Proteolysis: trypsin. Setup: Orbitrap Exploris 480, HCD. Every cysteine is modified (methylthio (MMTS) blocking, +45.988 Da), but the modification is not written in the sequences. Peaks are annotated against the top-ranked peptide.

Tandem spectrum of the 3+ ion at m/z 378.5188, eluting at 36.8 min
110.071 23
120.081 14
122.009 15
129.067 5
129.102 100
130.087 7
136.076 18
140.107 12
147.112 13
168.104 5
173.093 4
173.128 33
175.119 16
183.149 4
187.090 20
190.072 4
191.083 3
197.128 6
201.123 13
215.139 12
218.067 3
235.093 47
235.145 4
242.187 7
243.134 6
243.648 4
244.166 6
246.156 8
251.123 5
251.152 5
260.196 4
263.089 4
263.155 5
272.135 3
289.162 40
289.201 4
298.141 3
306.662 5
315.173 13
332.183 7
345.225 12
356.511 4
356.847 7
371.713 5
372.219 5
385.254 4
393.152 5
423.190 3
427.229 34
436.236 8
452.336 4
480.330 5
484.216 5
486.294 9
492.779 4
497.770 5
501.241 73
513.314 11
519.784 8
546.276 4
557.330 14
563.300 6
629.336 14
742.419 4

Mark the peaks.
a1 122.009 | y1 175.119 | a2 235.093 | y4++ 251.123 | b2 263.089 | y2-NH3 272.135 | y2 289.162 | y5-NH3++ 306.662 | y5++ 315.173 | y6++ 371.713 | y7-H2O++ 427.229 | y7++ 436.236 | y4-NH3 484.216 | y8++ 492.779 | y4 501.241 | y5 629.336 | y6 742.419

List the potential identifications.
CLELKPDNR
Estimated confidence: 99%

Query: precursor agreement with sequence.
The calculated m/z comes out at 378.5196, for an error of -2.1 ppm.

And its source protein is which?
Peroxisomal targeting signal 1 receptor (Pex5, Q2M2R8), residues 396 to 404.